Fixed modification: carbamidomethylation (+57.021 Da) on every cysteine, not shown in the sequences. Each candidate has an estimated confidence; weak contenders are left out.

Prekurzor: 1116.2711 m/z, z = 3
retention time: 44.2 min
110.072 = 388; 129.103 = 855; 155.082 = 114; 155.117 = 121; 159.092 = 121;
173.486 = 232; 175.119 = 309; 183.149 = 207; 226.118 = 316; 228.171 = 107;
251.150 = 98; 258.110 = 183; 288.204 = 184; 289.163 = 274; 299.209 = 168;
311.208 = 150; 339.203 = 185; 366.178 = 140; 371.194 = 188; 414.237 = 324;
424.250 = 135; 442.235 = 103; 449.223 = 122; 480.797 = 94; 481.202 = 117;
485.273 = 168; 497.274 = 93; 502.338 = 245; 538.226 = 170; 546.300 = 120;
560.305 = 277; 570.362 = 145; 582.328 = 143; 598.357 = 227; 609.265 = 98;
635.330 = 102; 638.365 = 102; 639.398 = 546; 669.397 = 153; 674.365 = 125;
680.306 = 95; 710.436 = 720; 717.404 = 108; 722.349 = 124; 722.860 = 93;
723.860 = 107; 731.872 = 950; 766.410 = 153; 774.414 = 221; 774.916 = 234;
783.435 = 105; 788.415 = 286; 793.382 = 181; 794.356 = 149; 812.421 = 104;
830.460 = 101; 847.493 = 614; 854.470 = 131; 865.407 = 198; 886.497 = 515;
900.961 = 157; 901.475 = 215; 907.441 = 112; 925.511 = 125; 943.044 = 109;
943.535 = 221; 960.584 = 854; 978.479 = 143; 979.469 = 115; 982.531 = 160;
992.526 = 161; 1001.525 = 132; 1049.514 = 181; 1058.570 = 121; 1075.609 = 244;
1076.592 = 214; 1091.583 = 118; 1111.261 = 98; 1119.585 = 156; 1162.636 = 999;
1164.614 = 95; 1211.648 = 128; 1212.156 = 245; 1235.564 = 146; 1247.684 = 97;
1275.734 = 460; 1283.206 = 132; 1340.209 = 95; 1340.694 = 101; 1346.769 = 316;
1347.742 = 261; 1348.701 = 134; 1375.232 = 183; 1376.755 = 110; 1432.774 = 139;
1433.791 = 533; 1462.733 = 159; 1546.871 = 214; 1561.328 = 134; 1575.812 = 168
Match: KVADALANAAGHLDDLPGALSALSDLHAHK[+86.0368]LR, 90%
PTMs: hydroxyisobutyrylation on K30 | Elemental formula: C146H240N44O46 | Calculated monoisotopic mass: 3345.7793 Da | Error: +3.6 ppm | Intensity explained: 68% | Bonds covered: 27 of 31 | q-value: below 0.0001 | Order taken from the database: K1-V2, L13-D14, P17-A19
Assigned peaks: 110.072 -> immonium H | 155.082 -> internal PG | 175.119 -> y1 | 226.118 -> internal PGA | 228.171 -> b2 | 251.150 -> internal HL | 258.110 -> internal ADA | 288.204 -> y2 | 299.209 -> b3 | 339.203 -> internal LPGA | 366.178 -> internal HLD | 371.194 -> internal ADAL | 414.237 -> b4 | 424.250 -> y6(2+) | 480.797 -> y7(2+) | 481.202 -> internal HLDD | 485.273 -> b5 | 497.274 -> internal PGALSA | 502.338 -> y3 | 560.305 -> b12(2+) | 570.362 -> a6 | 598.357 -> b6 | 638.365 -> y10(2+) | 639.398 -> y4 | 669.397 -> b7 | 674.365 -> b14(2+) | 710.436 -> y5 | 717.404 -> y12(2+) | 722.860 -> b15-H2O(2+) | 731.872 -> b15(2+) | 766.410 -> b8-NH3 | 783.435 -> b8 | 788.415 -> b16(2+) | 830.460 -> y6-NH3 | 847.493 -> y6 | 854.470 -> b9 | 886.497 -> y16(2+) | 900.961 -> b19(2+) | 925.511 -> b10 | 943.044 -> y17(2+) | 943.535 -> y7-NH3 | 960.584 -> y7 | 982.531 -> b11 | 992.526 -> b21-NH3(2+) | 1058.570 -> y8-NH3 | 1075.609 -> y8 | 1119.585 -> b12 | 1162.636 -> y9 | 1211.648 -> y22(2+) | 1212.156 -> y22(2+) 13C | 1275.734 -> y10 | 1346.769 -> y11 | 1375.232 -> y26(2+) | 1433.791 -> y12 | 1462.733 -> b15 | 1546.871 -> y13 | 1575.812 -> b16

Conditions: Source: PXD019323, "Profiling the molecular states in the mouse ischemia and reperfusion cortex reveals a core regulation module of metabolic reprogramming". The sample material stems from Mus musculus. The proteins underwent trypsin digestion. How were the spectra acquired? On Q Exactive Plus, using HCD.